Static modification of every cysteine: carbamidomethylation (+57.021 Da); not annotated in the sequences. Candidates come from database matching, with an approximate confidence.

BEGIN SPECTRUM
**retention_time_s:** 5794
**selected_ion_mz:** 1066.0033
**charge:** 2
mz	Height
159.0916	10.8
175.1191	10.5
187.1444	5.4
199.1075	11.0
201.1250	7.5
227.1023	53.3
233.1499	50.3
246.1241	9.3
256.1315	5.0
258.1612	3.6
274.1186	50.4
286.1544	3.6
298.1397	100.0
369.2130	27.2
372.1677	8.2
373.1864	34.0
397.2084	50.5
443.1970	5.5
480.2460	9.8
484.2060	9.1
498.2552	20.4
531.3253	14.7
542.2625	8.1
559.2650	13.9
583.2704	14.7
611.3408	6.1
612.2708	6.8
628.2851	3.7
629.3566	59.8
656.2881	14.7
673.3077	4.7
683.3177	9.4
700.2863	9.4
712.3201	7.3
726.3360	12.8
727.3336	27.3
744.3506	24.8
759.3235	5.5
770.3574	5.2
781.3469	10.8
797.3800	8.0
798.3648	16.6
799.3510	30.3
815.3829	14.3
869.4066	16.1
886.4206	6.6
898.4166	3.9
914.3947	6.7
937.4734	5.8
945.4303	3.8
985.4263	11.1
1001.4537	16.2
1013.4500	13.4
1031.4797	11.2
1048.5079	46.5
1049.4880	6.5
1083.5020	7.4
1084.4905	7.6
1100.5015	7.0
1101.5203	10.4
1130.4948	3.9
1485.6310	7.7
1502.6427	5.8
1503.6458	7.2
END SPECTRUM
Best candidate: SWVWNAAADVSEGEPEAVTL, 99%
Modified residues: none
Cleavages seen: 11 of 19
Protein match: RanBD1 domain-containing protein (SMACR_01879, A0A8S8ZYP0)
Taxon: Sordaria macrospora
Measured neutral mass: 2129.992 Da
Cleavage: one end was not made by the enzyme
Residues the ladder does not order: S1-W2, S11-E14, P15-V18, T19-L20
Interpreted peaks:
* 233.1499 = y2+
* 629.3566 = y6+
* 1031.4797 = y10+
* 274.1186 = b2+
* 373.1864 = b3+
* 559.2650 = b4+
* 673.3077 = b5+
* 744.3506 = b6+
* 815.3829 = b7+
* 886.4206 = b8+
* 1001.4537 = b9+
* 1100.5015 = b10+
* 1502.6427 = b14+
* 611.3408 = y6-H2O+
* 656.2881 = b5-NH3+
* 726.3360 = b6-H2O+
* 797.3800 = b7-H2O+
* 798.3648 = b7-NH3+
* 1083.5020 = b10-NH3+
* 1485.6310 = b14-NH3+
* 246.1241 = a2+
* 199.1075 = int. EP-CO
* 201.1250 = int. VT
* 227.1023 = int. EP
* 258.1612 = int. WV-CO
* 286.1544 = int. WV
* 298.1397 = int. PEA
* 372.1677 = int. WNA
* 397.2084 = int. PEAV
* 498.2552 = int. PEAVT
* 159.0916 = imm(W)
* 1503.6458 = b14+ isotope

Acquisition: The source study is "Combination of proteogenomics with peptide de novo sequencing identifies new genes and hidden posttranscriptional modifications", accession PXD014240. Taxon: Sordaria macrospora. Conditions of this sample: strain: R19027 (wild type); genotype: wild type; genome: PRJNA391581; material: mycelium; time: 7 days; medium: BMM liquid medium; method: trypsin digestion, pH 8. The protein sample was treated with trypsin for digestion.